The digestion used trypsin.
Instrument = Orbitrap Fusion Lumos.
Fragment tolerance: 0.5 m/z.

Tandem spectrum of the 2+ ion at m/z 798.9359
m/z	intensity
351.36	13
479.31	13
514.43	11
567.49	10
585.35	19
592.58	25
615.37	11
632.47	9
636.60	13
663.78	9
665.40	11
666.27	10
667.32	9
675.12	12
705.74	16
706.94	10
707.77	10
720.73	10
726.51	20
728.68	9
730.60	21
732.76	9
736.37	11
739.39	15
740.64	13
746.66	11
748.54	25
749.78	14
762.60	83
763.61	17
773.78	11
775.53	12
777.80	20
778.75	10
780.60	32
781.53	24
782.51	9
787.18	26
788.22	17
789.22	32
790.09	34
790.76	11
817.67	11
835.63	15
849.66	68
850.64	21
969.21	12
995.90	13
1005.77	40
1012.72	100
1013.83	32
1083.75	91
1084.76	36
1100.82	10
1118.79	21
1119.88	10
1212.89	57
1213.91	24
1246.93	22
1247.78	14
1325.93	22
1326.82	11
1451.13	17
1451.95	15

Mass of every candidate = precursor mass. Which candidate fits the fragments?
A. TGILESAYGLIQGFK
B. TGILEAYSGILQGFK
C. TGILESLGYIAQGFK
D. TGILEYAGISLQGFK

The answer is B. Compare the matched b and y ions: 16 for A, 19 for B, 11 for C and 14 for D.

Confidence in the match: 99%
Marked peaks: 1012.72 (y9); 1083.75 (y10); 762.60 (y7); 849.66 (y8); 1212.89 (y11); 1005.77 (b10); 1084.76 (y10 M+1); 790.09 (prec-H2O^2+); 1013.83 (y9 M+1); 748.54 (b7); 592.58 (y5); 1213.91 (y11 M+1); 1325.93 (y12); 1246.93 (b12); 1118.79 (b11); 730.60 (b7-H2O); 850.64 (y8 M+1); 585.35 (b6); 763.61 (y7 M+1); 705.74 (y6); 835.63 (b8); 1247.78 (b12 M+1); 479.31 (y4); 351.36 (y3); 514.43 (b5); 817.67 (b8-H2O); 1326.82 (y12 M+1); 1119.88 (b11 M+1); 1100.82 (b11-H2O); 567.49 (b6-H2O); 663.78 (y12^2+)